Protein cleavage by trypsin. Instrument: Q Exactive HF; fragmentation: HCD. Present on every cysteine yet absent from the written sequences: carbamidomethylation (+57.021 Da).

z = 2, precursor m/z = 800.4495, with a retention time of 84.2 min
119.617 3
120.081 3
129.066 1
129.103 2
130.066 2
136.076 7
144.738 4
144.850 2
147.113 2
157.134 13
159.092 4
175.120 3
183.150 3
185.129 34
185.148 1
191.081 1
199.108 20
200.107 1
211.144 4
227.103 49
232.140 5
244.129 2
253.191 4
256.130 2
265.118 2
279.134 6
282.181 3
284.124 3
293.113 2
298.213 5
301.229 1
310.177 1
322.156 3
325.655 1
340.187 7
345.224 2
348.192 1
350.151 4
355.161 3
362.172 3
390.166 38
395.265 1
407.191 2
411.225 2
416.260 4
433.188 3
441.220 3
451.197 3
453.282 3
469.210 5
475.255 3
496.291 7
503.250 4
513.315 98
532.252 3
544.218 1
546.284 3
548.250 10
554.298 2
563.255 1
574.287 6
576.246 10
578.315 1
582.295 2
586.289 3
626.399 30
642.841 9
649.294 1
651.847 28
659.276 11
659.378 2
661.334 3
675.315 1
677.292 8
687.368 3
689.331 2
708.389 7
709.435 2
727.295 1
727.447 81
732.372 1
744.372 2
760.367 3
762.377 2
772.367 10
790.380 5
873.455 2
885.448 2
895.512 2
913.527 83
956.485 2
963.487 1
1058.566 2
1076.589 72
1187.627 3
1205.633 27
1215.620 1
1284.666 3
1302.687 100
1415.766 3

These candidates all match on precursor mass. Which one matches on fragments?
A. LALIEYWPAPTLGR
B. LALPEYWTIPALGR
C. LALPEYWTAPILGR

B, sequence LALPEYWTIPALGR. Counting the matched b and y ions gives 9 for A, 19 for B and 17 for C.

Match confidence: 99%
Fragment assignments: 1302.69: y11+, 513.32: y5+, 913.53: y8+, 727.45: y7+, 1076.59: y9+, 227.10: PE internal, 390.17: PEY internal, 185.13: b2+, 626.40: y6+, 651.85: y11++, 1205.63: y10+, 199.11: PE-CO internal, 157.13: a2+, 576.25: PEYW internal, 642.84: y11-H2O++, 677.29: PEYWT internal, 708.39: y12++, 136.08: imm(Y), 340.19: LPE internal, 496.29: y5-NH3+, 298.21: b3+, 232.14: y2+, 790.38: PEYWTI internal, 211.14: LP internal, 503.25: LPEY internal, 159.09: imm(W), 416.26: y4+, 350.15: YW internal, 282.18: ALP internal, 175.12: y1+, 183.15: LP-CO internal, 1187.63: y10-H2O+, 451.20: YWT internal, 687.37: b6+, 1415.77: y12+, 1284.67: y11-H2O+, 433.19: YWT-H2O internal, 322.16: YW-CO internal, 895.51: y8-H2O+, 659.38: a6+, 345.22: y3+, 956.49: b8-H2O+, 293.11: EY internal, 709.44: y7-H2O+, 265.12: EY-CO internal, 411.23: ALPE internal, 873.46: b7+, 395.27: b4+